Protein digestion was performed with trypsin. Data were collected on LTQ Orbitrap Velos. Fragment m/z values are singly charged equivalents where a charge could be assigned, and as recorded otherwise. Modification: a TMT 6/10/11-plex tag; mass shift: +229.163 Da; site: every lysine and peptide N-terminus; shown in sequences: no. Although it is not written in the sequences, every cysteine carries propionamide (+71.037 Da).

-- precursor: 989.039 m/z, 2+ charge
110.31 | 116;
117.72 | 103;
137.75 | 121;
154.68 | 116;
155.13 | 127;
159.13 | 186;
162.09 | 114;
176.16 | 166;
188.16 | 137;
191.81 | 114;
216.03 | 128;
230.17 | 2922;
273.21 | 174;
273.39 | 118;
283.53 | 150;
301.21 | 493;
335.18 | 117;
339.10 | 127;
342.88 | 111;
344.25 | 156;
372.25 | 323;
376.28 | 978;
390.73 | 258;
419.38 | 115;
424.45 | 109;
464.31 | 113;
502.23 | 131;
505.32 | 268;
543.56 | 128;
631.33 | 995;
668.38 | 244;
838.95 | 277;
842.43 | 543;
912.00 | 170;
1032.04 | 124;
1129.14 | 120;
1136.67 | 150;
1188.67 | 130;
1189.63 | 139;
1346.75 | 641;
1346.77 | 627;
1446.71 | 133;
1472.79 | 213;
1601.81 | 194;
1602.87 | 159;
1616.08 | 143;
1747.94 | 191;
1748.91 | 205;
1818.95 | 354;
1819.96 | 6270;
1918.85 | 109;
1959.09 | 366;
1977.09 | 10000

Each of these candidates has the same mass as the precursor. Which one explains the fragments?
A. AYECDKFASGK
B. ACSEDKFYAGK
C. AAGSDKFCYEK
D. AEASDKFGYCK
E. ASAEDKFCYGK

Answer: C

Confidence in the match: confident
Identified fragments:
m/z 230.17: intact tag
m/z 273.21: a1
m/z 301.21: b1
m/z 344.25: a2
m/z 372.25: b2
m/z 376.28: y1
m/z 505.32: y2
m/z 631.33: b5
m/z 668.38: y3
m/z 838.95: y10^2
m/z 842.43: y4
m/z 1346.75: y6
m/z 1472.79: b9
m/z 1601.81: b10
m/z 1977.09: precursor